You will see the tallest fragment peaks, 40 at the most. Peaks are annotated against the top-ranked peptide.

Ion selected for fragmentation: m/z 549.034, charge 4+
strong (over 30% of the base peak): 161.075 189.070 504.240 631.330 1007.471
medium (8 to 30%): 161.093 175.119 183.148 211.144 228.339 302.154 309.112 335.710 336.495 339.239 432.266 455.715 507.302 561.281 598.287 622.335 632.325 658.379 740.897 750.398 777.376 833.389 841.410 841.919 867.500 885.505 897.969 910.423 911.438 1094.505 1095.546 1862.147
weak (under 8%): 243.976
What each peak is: 161.075 = a2, 175.119 = y1, 183.148 = int. IP-CO, 189.070 = b2, 211.144 = int. IP, 302.154 = b3, 336.495 = y8+++, 339.239 = int. PLK, 455.715 = y7++, 504.240 = y8++, 507.302 = y4, 561.281 = y15+++, 598.287 = y10++, 622.335 = y5, 631.330 = y17+++, 750.398 = y6, 777.376 = y14++, 841.410 = y15++, 841.919 = y15++ M+1, 897.969 = y16++, 910.423 = y7, 1007.471 = y8, 1094.505 = y9
Match: GMIPLKGSTLTSPC[Carbamidomethyl]QDFGKR
Est. probability: 0.99
Not ruled out: none in contention
Mods: carbamidomethylation on C14
Matched intensity: 79%
Cleavages seen: 13 of 19
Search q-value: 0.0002
Protein match: Pleckstrin (Plek, Q9JHK5)
Protein positions: 46-65
Organism: Mus musculus
Observed mass: 2192.107 Da

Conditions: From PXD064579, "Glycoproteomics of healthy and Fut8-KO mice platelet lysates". The sample comes from Mus musculus. Sample conditions: material: platelet lysate; extract: HILIC glycopeptide enrichment of tryptic peptides. Peptides were generated by digestion with trypsin. Spectra from Orbitrap Exploris 480, fragmentation method HCD.